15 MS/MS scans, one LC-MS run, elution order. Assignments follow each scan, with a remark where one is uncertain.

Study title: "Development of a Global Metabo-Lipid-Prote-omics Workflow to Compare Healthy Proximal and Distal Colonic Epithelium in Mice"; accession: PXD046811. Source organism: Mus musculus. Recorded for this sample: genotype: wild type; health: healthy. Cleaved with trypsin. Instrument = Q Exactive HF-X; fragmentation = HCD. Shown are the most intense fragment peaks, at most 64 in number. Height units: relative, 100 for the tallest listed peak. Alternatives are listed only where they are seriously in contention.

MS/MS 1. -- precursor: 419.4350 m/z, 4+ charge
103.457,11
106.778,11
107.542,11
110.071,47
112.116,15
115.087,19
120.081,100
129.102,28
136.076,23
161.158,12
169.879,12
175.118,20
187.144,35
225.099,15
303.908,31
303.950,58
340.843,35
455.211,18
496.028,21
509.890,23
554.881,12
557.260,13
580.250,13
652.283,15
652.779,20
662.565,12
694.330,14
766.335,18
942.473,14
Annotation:
immonium H 110.071
immonium F 120.081
immonium Y 136.076
y1 175.118
int(SH) 225.099
y7^2+ 455.211
y13^3+ 509.890
y4 557.260
y9^2+ 580.250
y11^2+ 652.283
y11^2+ isotope 652.779
y5 694.330
Peptide: FSHSGSYSQHMNHR (prob. 99%)
PTMs: none | Formula: C70H99N25O22S | Matched intensity: 48% | Stretches of unproven order: S2-H3, S4-G5, S6-Y7, S8-Q9, M11-H13

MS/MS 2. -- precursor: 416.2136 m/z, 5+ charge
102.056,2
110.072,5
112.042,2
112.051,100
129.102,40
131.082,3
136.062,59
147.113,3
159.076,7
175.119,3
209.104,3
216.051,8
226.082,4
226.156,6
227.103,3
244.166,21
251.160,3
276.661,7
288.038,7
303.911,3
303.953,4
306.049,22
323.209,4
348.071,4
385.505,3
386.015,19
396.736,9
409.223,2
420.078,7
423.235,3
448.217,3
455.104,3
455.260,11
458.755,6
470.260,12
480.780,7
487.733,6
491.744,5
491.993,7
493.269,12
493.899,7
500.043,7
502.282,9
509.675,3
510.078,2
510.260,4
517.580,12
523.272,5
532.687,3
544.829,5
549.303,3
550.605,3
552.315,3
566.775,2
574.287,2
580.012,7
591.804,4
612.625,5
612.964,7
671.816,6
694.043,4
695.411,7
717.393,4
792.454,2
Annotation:
immonium E 102.056
immonium H 110.072
y1 175.119
y7^2+ 423.235
b8^2+ 448.217
y8^2+ 458.755
y12^3+ 493.899
y13^3+ 517.580
y9^2+ 523.272
y14^3+ 550.605
y15^3+ 574.287
y10^2+ 591.804
y16^3+ 612.625
y16^3+ isotope 612.964
y11^2+ 671.816
b7-18 717.393
Peptide: LKDAVAHC(cam)HEADRNTALR (prob. 90%)
PTMs: carbamidomethylation on C8 | Formula: C85H141N31O28S | Matched intensity: 14% | Protein: E3 SUMO-protein ligase RanBP2 (Ranbp2, Q9ERU9) | Stretches of unproven order: L1-K2, D12-L17

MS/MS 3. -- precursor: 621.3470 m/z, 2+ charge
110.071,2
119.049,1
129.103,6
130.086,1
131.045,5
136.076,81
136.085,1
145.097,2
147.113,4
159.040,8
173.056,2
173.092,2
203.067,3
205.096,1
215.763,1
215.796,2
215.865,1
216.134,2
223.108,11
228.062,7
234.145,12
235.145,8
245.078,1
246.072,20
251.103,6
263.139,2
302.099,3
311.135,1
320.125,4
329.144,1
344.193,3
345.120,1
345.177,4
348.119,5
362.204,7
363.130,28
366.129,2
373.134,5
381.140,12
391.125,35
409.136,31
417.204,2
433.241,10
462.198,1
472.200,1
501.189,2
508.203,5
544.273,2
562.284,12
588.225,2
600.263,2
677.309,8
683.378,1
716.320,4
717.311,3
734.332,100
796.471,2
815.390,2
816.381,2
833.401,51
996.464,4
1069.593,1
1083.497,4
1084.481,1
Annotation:
immonium H 110.071
y1-18 129.103
y1-17 130.086
a2 145.097
y1 147.113
b2 173.092
b4-18 329.144
y4 433.241
y6 683.378
y7 796.471
y10 1069.593
Peptide: TASSVLLHTGQK (prob. 90%)
PTMs: none | Formula: C53H92N16O18 | Matched intensity: 6% | Stretches of unproven order: T1-A2, S3-V5, L7-H8, T9-Q11

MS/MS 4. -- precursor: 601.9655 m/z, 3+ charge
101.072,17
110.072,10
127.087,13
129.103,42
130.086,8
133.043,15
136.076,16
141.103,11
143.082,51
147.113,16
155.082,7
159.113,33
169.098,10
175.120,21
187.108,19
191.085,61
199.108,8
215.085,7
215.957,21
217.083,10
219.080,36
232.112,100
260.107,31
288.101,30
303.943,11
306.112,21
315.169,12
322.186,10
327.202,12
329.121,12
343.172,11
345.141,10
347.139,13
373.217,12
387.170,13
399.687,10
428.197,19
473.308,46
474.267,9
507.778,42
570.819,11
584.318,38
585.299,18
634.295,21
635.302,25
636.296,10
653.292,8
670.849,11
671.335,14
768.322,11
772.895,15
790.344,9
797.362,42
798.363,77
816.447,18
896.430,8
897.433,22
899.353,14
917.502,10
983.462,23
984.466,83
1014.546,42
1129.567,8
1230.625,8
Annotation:
immonium Q 101.072
y1-18 129.103
y1-17 130.086
a1 133.043
y1 147.113
a2 232.112
b2 260.107
int(SVQ) 315.169
int(PTK) 327.202
int(QTD) 345.141
b3 347.139
b4-18 428.197
y4 473.308
y9^2+ 507.778
y12-17^2+ 671.335
y14^2+ 772.895
b7 790.344
y7 816.447
y8 917.502
y9 1014.546
y10 1129.567
y11 1230.625
Peptide: C(cam)VSVQTDPTDEVPTKK (prob. 99%)
PTMs: carbamidomethylation on C1 | Formula: C75H126N20O29S | Matched intensity: 36% | Protein: Protein SON (Son, Q9QX47) | Stretches of unproven order: C1-V2, V4-Q5, D10-V12, P13-K15
Probably co-isolated: SMSVYC(cam)TPTR, 2+, precursor 601.27. Ions: y1 175.120, b2 219.080, b3 306.112, y3 373.217, y4 474.267, y5 634.295, y6 797.362, y7 896.430, y8 983.462

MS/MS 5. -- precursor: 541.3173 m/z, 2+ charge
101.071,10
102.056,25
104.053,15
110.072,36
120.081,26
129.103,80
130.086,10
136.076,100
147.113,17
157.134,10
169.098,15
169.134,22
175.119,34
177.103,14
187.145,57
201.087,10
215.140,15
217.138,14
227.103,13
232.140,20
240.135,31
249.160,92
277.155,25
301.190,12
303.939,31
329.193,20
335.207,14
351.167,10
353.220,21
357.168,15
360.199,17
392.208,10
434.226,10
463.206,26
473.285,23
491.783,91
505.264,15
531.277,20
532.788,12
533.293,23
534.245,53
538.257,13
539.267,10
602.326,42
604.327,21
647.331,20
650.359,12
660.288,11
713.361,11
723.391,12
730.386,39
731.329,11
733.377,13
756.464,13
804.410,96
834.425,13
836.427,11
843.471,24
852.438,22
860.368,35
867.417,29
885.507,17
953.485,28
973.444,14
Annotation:
immonium E 102.056
y1-18 129.103
y1-17 130.086
y1 147.113
a2 169.134
y3 301.190
y9^2+ 491.783
y7 756.464
y8 885.507
Peptide: VPEVDIKGPK (prob. 90%)
PTMs: none | Formula: C49H84N12O15 | Matched intensity: 18% | Protein: AHNAK nucleoprotein (Ahnak, E9Q616) | Stretches of unproven order: V4-K7, G8-P9

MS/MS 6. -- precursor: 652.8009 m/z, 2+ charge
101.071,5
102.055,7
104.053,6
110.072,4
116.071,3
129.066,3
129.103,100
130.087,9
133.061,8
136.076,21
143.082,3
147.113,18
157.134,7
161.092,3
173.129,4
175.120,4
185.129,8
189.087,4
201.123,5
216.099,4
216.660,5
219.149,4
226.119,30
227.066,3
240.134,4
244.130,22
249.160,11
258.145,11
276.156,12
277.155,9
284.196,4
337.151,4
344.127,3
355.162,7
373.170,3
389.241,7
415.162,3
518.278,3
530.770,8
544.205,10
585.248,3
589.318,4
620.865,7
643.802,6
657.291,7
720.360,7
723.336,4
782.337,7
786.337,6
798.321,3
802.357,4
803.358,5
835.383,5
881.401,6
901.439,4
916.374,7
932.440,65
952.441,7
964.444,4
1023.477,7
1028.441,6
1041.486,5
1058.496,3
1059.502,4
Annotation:
immonium M 104.053
y1-18 129.103
y1-17 130.087
immonium Y 136.076
y1 147.113
a2 249.160
b2 277.155
y8 782.337
y9 881.401
y10-64 964.444
y10 1028.441
Peptide: LYM(ox)VSDASGSMK (prob. 90%)
PTMs: oxidation on M3 | Formula: C54H89N13O20S2 | Matched intensity: 34% | Protein: Scinderin (Scin, Q60604) | Stretches of unproven order: L1-Y2, S5-M11

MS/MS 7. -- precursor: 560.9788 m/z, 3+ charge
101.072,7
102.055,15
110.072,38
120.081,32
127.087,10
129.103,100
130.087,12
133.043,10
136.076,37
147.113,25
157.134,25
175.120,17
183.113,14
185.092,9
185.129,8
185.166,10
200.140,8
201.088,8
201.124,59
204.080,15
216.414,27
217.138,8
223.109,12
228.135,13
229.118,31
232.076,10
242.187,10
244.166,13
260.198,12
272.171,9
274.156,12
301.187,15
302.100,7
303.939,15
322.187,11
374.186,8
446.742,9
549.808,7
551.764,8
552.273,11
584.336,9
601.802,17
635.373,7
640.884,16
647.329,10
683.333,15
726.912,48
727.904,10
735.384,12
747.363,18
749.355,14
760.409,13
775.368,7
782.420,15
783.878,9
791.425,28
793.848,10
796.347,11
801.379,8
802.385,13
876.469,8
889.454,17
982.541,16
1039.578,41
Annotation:
immonium E 102.055
y1-18 129.103
y1-17 130.087
y1 147.113
a2 201.124
b2 229.118
y2 244.166
y3 301.187
int(EGD) 302.100
y11^2+ 584.336
y12^2+ 640.884
y14^2+ 726.912
y15-18^2+ 782.420
y15^2+ 791.425
y10 1039.578
Peptide: VEGDIKGPEVDIKGPK (prob. 45%); VEGDLKGPDIDIKGPK (prob. 40%)

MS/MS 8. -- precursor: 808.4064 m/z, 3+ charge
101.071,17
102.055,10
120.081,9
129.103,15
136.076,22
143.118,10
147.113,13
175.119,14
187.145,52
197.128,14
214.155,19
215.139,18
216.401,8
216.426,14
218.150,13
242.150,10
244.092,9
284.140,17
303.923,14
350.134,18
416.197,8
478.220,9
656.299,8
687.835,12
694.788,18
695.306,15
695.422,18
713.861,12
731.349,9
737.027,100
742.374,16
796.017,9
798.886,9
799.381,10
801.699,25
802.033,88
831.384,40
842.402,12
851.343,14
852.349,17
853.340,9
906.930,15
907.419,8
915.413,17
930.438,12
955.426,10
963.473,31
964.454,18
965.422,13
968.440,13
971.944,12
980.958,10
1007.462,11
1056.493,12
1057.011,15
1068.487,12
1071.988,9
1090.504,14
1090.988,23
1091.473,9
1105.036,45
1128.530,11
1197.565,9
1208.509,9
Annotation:
immonium Q 101.071
immonium E 102.055
y1-18 129.103
y1 147.113
a2 187.145
b2-18 197.128
b2 215.139
y18^3+ 737.027
y6 742.374
y14^2+ 842.402
y15^2+ 906.930
y16^2+ 963.473
y18^2+ 1105.036
Peptide: TIPWLENRVPENTMHAMQQK (prob. 90%)
PTMs: none | Formula: C105H167N31O31S2 | Matched intensity: 32% | Protein: Alpha-actinin-1 (Actn1, Q7TPR4) | Stretches of unproven order: T1-I2, P3-W4, N7-M14, H15-Q19

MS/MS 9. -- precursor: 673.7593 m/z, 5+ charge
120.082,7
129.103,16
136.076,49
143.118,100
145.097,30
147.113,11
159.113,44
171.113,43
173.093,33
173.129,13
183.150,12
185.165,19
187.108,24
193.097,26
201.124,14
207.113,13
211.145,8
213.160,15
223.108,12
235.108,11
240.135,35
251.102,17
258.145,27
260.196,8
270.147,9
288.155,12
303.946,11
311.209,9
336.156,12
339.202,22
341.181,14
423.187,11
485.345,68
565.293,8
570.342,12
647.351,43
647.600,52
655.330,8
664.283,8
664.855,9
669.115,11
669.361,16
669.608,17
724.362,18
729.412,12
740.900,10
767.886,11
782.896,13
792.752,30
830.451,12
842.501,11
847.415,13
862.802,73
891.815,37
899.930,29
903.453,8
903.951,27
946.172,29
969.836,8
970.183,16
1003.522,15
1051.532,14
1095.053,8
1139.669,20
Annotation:
y1-18 129.103
immonium Y 136.076
a2 143.118
int(TA-28) 145.097
y1 147.113
int(SV-28) 159.113
b2 171.113
int(TA) 173.093
int(IS-28) 173.129
int(PL-28) 183.150
int(SV) 187.108
int(IS) 201.124
int(AY-28) 207.113
int(PL) 211.145
int(YS-28) 223.108
int(AY) 235.108
b3-18 240.135
int(YS) 251.102
b3 258.145
y2 260.196
int(SVT-18) 270.147
int(SVT) 288.155
int(TAY) 336.156
b4-18 339.202
int(DPK) 341.181
int(TAYS) 423.187
y4 485.345
y10^2+ 570.342
int(PSLLED) 655.330
y6 729.412
y13^2+ 740.900
y22^3+ 792.752
y23^3+ 830.451
y7 842.501
y24^3+ 862.802
y25^3+ 891.815
y26^3+ 946.172
y27^3+ 969.836
y28^3+ 1003.522
y10 1139.669
Peptide: GISVTAYSPLGSPDRPSAKPEDPSLLEDPKIK (prob. 99%)
PTMs: none | Formula: C149H242N38O50 | Matched intensity: 70% | Protein: Aldose reductase-related protein 2 (Akr1b8, P45377) | Stretches of unproven order: G1-I2, G11-K19, P20-D22, P23-L25, E27-D28, P29-K30

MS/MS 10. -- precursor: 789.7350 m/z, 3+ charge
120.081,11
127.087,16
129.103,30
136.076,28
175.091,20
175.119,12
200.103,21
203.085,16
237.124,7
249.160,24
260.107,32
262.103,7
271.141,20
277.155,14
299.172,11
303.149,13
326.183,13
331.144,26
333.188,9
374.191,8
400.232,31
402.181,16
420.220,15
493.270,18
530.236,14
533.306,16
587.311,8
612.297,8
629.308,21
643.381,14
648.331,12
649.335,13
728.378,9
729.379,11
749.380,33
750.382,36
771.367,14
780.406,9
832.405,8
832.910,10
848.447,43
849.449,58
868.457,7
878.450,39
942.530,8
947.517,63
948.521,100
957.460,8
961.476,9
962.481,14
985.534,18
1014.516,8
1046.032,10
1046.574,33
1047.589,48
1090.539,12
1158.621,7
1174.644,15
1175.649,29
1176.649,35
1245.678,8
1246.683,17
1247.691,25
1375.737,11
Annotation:
immonium F 120.081
y1-18 129.103
immonium Y 136.076
a2 249.160
b2 277.155
y10^2+ 493.270
y6 643.381
y17^2+ 878.450
y10 985.534
y20^2+ 1046.032
Peptide: YLSFTPPEKDGFPSGTPALNTK (prob. 60%)
Probably co-isolated: AMGAAQVVVTDLSASR, 2+, precursor 788.41. Ions: y1 175.119, b2 203.085, b3 260.107, b4 331.144, y3 333.188, b5 402.181, y4 420.220, b6 530.236, y5 533.306, b7 629.308, y6 648.331, b8 728.378, y7 749.380, y8 848.447, y9 947.517, y11 1174.644, y12 1245.678

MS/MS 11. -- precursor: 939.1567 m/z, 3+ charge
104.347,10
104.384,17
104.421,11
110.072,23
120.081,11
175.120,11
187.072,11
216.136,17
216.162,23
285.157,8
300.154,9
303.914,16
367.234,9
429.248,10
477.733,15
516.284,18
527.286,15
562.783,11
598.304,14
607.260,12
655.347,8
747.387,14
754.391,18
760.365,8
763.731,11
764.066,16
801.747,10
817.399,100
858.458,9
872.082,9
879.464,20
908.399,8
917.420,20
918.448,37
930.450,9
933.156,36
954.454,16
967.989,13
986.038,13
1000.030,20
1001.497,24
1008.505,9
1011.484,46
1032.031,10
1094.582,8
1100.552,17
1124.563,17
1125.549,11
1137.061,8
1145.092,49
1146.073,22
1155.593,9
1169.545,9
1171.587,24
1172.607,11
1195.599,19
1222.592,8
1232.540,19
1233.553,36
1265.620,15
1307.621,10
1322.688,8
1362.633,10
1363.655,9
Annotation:
immonium H 110.072
y1 175.120
int(GLN) 285.157
b3 300.154
y9^2+ 477.733
b5 527.286
y11^2+ 562.783
y12^2+ 598.304
y6 607.260
y16^2+ 747.387
b15^2+ 754.391
y8 817.399
y19^2+ 918.448
parent-18^3+ 933.156
y9 954.454
y20^2+ 967.989
b20^2+ 1000.030
y10 1011.484
y21^2+ 1032.031
b10 1094.582
y11 1124.563
y23^2+ 1145.092
y12 1195.599
b12 1322.688
Peptide: ELGLNPEKVNIDGGAIALGHPLGASGC(cam)R (prob. 99%)
PTMs: carbamidomethylation on C27 | Formula: C120H199N37O39S | Matched intensity: 49% | Protein: Acetyl-CoA acetyltransferase, cytosolic (Acat2, Q8CAY6) | Stretches of unproven order: E1-G3, L4-N5, P6-E7, I11-D12, G13-A15, P21-L22, G23-C27

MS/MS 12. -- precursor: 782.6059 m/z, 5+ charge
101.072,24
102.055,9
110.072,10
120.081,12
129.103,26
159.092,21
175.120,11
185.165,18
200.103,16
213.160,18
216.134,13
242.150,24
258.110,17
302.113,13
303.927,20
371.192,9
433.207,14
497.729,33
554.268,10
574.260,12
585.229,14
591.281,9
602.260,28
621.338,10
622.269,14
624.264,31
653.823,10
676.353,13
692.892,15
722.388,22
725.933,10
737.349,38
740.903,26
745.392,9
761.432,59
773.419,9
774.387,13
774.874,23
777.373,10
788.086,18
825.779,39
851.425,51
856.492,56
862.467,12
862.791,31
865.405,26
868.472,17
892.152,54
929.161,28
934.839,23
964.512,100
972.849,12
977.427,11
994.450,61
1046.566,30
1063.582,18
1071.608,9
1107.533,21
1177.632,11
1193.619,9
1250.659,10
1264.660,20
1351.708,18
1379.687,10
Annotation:
immonium Q 101.072
immonium E 102.055
immonium H 110.072
y1 175.120
int(EIQ) 371.192
b7^2+ 433.207
b8^2+ 497.729
b9^2+ 554.268
b5 624.264
b11^2+ 653.823
y13^2+ 692.892
b6 737.349
y20^3+ 745.392
b13^2+ 774.387
y21^3+ 788.086
y22^3+ 825.779
y8 856.492
y16-17^2+ 862.467
b7 865.405
y23^3+ 868.472
y24^3+ 892.152
y25^3+ 934.839
b8-17 977.427
b8 994.450
y10 1071.608
b9 1107.533
Peptide: LHDEEIQELQAQIQEQHVQIDVDVSKPDLTAALR (prob. 90%)
PTMs: none | Formula: C168H274N48O59 | Matched intensity: 42% | Protein: Vimentin (Vim, P20152) | Stretches of unproven order: L1-E5, E15-D21, V22-V24, S25-K26, P27-L33
Probably co-isolated: WDSNVIETFDIAR, 2+, precursor 783.39. Ions: b2 302.113, b5 602.260, y5 621.338, y6 722.388, y7 851.425, y8 964.512, y9 1063.582, y11 1264.660, y12 1379.687

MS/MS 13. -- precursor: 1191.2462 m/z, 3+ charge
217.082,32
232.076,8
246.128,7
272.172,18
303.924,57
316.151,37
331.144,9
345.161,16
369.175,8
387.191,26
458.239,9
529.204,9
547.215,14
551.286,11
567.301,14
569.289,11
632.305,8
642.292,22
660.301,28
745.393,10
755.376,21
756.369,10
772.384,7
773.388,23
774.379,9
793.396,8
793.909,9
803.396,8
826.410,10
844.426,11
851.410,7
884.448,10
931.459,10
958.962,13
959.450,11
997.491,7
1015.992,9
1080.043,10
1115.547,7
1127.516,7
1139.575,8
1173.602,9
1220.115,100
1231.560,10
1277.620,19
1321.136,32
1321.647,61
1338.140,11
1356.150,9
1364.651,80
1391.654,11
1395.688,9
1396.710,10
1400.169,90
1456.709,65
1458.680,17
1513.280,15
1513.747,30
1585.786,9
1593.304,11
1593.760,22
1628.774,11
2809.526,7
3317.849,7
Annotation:
b2 217.082
int(AC(cam)) 232.076
y2 272.172
b3 316.151
int(VAC(cam)) 331.144
int(AC(cam)L) 345.161
b4-18 369.175
b4 387.191
b5-18 529.204
b5 547.215
y5 567.301
a6 632.305
b6-18 642.292
b6 660.301
a7 745.393
b7-18 755.376
b7 773.388
y13^2+ 793.396
b8-18 826.410
b8 844.426
b9 931.459
y16^2+ 958.962
y8 997.491
y21^2+ 1220.115
y22^2+ 1277.620
y23^2+ 1321.136
y23^2+ isotope 1321.647
y24-17^2+ 1356.150
y24^2+ 1364.651
y25-17^2+ 1391.654
y25^2+ 1400.169
y26^2+ 1456.709
y27^2+ 1513.280
y13 1585.786
y28^2+ 1593.304
y29^2+ 1628.774
Peptide: SEVAC(cam)LLASSDPLAQISEDKPYAELWMGTHPR (prob. 90%)
PTMs: carbamidomethylation on C5 | Formula: C156H243N41O51S2 | Matched intensity: 72% | Protein: Mannose-6-phosphate isomerase (Mpi, Q924M7) | Stretches of unproven order: S1-E2, P12-I16, S17-D19, K20-E24, L25-M27, G28-H30, P31-R32

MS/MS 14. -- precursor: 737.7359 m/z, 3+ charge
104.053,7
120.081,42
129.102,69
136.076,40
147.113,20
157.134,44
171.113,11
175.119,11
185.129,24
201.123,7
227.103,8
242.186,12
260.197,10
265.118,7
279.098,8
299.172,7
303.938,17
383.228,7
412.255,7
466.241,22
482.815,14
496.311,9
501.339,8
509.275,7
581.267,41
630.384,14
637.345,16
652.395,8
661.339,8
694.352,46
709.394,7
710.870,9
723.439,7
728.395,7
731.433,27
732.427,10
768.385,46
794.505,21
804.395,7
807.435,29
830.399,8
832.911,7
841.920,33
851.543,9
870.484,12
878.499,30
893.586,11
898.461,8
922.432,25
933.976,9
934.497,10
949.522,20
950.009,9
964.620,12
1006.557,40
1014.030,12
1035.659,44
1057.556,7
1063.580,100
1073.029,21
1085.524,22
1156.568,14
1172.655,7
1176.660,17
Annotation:
immonium F 120.081
y1-18 129.102
immonium Y 136.076
y1 147.113
a2 157.134
b2 185.129
y4 509.275
y6 709.394
b7 728.395
y8-17 934.497
y16^2+ 949.522
y17^2+ 1014.030
Peptide: ALEATIEYIKQELTVFQSK (prob. 90%)
PTMs: none | Formula: C101H163N23O32 | Matched intensity: 25% | Protein: Talin-2 (Tln2, Q71LX4) | Stretches of unproven order: A1-L2, A4-E7, Y8-L13, T14-V15, F16-S18
Probably co-isolated: IKPTALIGVAAIGGAFTEQILK, 3+, precursor 737.78. Ions: b2 242.186, y2 260.197, y4 501.339, y5 630.384, y6 731.433, y7 878.499, b9 893.586, b10 964.620, y9 1006.557, b11 1035.659, y10 1063.580

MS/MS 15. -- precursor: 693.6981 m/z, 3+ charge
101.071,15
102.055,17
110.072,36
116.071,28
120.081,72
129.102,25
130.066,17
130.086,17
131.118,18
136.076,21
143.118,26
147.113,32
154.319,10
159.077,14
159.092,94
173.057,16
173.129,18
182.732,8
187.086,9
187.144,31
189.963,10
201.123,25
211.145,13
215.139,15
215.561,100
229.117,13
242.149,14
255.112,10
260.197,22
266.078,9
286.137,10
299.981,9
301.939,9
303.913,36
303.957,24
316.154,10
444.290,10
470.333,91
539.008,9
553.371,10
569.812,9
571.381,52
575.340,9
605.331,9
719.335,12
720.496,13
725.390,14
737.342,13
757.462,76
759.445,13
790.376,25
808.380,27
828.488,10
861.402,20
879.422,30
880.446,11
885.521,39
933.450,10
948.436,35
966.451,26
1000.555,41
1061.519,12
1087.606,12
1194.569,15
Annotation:
a1 102.055
immonium H 110.072
y1-18 129.102
y1-17 130.086
y1 147.113
int(AS) 159.077
immonium W 159.092
int(DG) 173.057
int(SL-28) 173.129
y3^2+ 187.144
int(SL) 201.123
int(PL) 211.145
int(DL) 229.117
y2 260.197
int(LDG) 286.137
y4 470.333
y5-18 553.371
y5 571.381
b6-18 719.335
b6 737.342
y6 757.462
b7-18 790.376
b7 808.380
y7 828.488
b8-18 861.402
b8 879.422
y8 885.521
b9-18 948.436
b9 966.451
y9 1000.555
b10-18 1061.519
b11 1194.569
Peptide: EDLEHLAASLDGAWTPLLK (prob. 99%)
PTMs: none | Formula: C94H147N23O30 | Matched intensity: 61% | Stretches of unproven order: E1-L6